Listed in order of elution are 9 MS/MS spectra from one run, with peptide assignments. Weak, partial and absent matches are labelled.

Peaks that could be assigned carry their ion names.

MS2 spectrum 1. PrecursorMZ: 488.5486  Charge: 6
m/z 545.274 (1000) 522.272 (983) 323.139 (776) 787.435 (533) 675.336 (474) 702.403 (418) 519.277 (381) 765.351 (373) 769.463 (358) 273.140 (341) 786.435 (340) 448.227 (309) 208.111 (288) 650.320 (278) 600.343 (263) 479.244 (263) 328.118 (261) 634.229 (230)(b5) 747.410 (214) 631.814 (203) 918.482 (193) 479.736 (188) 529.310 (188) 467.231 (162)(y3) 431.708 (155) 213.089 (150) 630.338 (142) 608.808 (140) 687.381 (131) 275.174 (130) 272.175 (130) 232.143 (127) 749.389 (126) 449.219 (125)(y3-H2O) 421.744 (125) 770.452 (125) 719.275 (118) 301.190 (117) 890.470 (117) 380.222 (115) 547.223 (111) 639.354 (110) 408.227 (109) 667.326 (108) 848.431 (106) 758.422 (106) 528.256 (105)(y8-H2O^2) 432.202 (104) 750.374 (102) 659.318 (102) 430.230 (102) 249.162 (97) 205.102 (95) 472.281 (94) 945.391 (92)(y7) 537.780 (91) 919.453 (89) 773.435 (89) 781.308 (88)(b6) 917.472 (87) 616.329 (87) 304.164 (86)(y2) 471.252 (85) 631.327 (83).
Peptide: C[Carbamidomethyl]RDDSFFGETSHNYHKFDSEYER
Conf.: 0.60

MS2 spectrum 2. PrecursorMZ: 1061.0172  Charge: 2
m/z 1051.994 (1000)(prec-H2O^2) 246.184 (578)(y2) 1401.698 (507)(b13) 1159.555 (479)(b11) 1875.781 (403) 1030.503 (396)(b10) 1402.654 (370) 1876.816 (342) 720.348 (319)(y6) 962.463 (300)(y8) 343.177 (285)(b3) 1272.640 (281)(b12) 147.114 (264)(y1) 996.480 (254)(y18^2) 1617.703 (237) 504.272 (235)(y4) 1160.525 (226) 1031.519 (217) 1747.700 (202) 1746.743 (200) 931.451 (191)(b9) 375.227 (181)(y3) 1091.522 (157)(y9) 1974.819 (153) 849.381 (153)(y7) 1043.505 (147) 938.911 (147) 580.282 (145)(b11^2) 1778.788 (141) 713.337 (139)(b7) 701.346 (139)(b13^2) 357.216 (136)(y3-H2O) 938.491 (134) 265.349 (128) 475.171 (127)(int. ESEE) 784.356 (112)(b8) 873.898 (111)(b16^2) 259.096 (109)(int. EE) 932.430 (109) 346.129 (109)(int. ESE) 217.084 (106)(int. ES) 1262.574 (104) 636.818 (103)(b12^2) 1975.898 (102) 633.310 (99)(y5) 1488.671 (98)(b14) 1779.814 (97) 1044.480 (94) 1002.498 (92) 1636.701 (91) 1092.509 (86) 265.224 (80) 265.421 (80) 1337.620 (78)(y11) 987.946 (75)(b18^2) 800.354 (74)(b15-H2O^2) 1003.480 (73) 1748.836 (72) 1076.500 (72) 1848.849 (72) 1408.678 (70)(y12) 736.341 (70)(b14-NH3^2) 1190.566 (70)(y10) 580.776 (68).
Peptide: EGRPSGEAFVELESEEEVK
Conf.: 0.99
PTMs: none | Formula: C90H141N23O36 | Precursor error: +13.6 ppm | Matched intensity: 64%

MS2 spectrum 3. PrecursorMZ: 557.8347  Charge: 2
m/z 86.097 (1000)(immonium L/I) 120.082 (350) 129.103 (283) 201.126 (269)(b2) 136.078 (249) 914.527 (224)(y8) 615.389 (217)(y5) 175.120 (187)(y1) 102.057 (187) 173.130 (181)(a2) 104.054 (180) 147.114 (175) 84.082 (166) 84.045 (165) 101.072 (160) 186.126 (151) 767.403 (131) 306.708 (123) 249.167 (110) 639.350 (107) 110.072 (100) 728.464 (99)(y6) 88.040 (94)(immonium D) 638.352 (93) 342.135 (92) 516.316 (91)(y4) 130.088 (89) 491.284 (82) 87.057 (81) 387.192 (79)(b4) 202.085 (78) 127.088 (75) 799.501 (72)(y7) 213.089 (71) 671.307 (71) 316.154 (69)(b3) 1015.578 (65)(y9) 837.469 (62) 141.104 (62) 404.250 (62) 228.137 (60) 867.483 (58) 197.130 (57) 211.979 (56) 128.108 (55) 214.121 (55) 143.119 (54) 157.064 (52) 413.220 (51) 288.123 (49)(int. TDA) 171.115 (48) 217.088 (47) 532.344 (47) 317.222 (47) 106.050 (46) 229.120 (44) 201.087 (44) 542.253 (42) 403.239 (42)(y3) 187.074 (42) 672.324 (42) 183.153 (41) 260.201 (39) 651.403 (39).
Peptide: VTDAIVLLDR
Conf.: 0.99
PTMs: none | Formula: C49H87N13O16 | Precursor error: +13.9 ppm | Matched intensity: 37%
Likely also present: NVQAEEMVEFSSGLK/3 at m/z 556.61, with y1 (147.11); b2 (214.12); y3 (317.22); y4 (404.25); b4 (413.22); y5 (491.28); y6 (638.35); b6 (671.31); y7 (767.40)

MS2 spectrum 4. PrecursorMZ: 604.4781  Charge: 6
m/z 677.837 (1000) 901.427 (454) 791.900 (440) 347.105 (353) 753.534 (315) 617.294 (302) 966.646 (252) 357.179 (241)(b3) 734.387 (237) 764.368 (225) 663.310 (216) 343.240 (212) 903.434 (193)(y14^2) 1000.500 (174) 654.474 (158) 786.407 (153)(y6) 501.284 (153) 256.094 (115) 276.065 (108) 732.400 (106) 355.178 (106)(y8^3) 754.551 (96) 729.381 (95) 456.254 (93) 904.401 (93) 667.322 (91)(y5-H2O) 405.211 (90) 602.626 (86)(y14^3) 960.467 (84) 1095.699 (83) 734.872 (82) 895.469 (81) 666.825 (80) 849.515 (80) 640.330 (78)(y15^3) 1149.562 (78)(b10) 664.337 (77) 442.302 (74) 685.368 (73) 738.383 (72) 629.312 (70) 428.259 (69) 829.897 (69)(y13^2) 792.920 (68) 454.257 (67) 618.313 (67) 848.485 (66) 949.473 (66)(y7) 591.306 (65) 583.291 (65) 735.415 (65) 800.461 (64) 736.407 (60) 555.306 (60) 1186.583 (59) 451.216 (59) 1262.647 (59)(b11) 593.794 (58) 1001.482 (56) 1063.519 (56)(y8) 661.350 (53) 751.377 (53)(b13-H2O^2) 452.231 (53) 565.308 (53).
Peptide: IDQLEGDHQLIQEALIFDNKHTNYTMEHIR
Conf.: 0.90
PTMs: none | Formula: C158H245N45O51S | Precursor error: +15.7 ppm | Matched intensity: 15%
Likely also present: IENVVLVVPVK/2 at m/z 604.89, with y3 (343.24); b4 (456.25); y7 (753.53); y9 (966.65); y10 (1095.70)

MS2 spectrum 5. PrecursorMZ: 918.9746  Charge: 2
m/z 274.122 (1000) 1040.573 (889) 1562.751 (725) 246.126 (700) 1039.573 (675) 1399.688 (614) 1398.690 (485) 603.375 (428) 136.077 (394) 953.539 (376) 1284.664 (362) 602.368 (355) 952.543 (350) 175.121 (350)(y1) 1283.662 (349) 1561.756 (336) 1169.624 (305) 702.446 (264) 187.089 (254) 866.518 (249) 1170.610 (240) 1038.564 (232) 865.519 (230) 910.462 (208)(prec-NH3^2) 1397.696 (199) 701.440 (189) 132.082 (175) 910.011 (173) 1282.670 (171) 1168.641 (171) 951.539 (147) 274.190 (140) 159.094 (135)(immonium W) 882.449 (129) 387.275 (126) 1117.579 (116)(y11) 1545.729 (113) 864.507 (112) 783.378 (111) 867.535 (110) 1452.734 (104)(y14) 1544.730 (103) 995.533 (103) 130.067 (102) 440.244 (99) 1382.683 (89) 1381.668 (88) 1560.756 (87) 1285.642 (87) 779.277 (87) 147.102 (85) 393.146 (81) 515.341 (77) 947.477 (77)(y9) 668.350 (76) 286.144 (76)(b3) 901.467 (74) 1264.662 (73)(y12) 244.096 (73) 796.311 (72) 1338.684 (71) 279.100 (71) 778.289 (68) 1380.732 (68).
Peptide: GEVVTSFGLAQGVSWSGR
Conf.: 0.90
PTMs: none | Formula: C81H125N23O26 | Precursor error: +9.8 ppm | Matched intensity: 8%

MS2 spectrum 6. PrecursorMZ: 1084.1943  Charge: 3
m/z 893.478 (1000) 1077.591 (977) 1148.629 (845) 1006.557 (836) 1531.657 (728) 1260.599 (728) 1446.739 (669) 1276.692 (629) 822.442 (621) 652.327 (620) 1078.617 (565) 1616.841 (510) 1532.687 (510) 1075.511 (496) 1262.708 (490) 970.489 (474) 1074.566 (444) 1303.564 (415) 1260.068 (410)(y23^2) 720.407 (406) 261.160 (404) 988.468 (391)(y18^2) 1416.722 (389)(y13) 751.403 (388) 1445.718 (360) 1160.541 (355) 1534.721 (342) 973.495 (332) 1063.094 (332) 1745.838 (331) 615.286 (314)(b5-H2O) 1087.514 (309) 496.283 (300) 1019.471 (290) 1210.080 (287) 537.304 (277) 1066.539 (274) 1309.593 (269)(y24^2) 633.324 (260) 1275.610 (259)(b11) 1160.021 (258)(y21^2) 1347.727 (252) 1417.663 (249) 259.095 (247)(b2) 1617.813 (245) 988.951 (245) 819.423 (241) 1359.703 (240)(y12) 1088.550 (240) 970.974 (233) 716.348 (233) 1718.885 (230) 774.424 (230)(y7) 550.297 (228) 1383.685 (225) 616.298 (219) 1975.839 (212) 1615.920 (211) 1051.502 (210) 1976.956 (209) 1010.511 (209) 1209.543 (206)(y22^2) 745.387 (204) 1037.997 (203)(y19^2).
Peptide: EELNFVTVDEVGEEEDGDNDLKVELAQSK
Conf.: 0.90
PTMs: none | Formula: C137H216N34O57 | Precursor error: +17.3 ppm | Matched intensity: 14%

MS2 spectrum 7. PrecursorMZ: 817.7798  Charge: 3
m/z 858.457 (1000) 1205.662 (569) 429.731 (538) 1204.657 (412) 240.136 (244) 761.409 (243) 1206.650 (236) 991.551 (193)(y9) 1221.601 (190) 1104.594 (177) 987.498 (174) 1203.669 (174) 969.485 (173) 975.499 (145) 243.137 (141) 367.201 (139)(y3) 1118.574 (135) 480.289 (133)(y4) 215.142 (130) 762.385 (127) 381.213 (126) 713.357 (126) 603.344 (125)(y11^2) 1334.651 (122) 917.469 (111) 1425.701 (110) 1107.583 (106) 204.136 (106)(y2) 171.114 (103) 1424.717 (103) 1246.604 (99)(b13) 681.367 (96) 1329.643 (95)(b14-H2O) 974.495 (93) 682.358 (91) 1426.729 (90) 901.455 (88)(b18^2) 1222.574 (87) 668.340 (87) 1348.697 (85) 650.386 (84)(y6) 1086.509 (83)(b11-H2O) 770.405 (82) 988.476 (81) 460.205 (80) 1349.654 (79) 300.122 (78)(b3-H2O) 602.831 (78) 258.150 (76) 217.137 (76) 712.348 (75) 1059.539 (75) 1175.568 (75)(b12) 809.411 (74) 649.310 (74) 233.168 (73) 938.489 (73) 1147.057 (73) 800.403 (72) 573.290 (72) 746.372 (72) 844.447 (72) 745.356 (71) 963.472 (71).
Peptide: ESTLGPDHPAVAATLNNLAVLYGK
Conf.: 0.90
PTMs: none | Formula: C109H175N29O35 | Precursor error: +15.1 ppm | Matched intensity: 14%
Likely also present: LGSSDILNYSGNLMEPPFQNQK/3 at m/z 818.08, with b2 (171.11); b5 (460.21); b6 (573.29); b9 (963.47); b13 (1334.65)

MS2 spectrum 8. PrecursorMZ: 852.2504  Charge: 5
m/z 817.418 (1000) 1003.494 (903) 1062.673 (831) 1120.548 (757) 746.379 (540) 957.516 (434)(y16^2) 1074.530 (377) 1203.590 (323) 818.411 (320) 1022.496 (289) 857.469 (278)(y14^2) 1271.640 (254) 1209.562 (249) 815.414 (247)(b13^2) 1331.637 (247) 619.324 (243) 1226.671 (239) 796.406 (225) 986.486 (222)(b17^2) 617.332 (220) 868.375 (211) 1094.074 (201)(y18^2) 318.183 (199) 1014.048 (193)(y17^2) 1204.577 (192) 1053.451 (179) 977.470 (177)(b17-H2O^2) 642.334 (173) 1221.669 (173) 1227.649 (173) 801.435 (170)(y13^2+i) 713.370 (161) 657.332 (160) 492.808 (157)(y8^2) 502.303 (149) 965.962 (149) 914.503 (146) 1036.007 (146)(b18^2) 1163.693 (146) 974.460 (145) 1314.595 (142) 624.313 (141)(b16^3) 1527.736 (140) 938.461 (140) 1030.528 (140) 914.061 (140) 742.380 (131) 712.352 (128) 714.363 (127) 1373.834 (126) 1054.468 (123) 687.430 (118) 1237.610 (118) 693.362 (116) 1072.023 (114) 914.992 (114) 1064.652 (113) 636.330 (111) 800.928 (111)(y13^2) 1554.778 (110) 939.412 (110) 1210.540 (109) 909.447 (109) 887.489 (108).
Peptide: C[Carbamidomethyl]KFEPPLFHPNVYPSGTVC[Carbamidomethyl]LSILEEDKDWRPAITIK
Conf.: 0.60

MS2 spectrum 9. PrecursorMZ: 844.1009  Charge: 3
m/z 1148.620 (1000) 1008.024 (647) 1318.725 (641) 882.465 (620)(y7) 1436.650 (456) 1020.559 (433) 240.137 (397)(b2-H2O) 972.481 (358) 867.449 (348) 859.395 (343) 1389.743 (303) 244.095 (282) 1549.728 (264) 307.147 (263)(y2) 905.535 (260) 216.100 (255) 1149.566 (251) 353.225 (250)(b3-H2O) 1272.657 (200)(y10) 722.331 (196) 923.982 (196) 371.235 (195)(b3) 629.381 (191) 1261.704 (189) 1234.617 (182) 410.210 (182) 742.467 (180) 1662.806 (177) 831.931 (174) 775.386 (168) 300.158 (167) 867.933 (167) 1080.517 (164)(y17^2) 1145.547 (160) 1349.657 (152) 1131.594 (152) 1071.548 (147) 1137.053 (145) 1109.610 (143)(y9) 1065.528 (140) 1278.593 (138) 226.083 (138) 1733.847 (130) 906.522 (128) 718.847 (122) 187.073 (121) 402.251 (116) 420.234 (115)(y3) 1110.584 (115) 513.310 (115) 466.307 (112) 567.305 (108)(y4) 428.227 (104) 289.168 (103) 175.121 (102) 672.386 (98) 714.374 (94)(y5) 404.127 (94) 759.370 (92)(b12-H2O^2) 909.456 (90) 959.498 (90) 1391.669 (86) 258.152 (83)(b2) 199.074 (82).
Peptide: EKLTELMFEHYNIPAFFLC[Carbamidomethyl]K
Conf.: 0.90
PTMs: carbamidomethylation on C19 | Formula: C119H176N26O31S2 | Precursor error: +14.7 ppm | Matched intensity: 20%
Likely also present: NEC[Carbamidomethyl]DPALALLSDYVLHNSNTMR/3 at m/z 845.08, with y1 (175.12); b2 (244.10); b3 (404.13); y6 (722.33); y7 (859.40); y8 (972.48); y9 (1071.55); y10 (1234.62)

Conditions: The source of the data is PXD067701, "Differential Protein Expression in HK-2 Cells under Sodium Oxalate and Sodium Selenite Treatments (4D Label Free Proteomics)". Source organism: Homo sapiens. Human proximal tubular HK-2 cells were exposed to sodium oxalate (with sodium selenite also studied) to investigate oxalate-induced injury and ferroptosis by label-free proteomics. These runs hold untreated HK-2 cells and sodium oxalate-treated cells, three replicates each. Urea lysis, FASP trypsin digestion; nanoLC (EASY nLC 1200, 30 cm C18, 150 min gradient) on Q Exactive HF-X, data-dependent acquisition, HCD top 60. Sample conditions: strain: HK-2; material: cells. The digest was prepared with trypsin. Peptides were fragmented with HCD.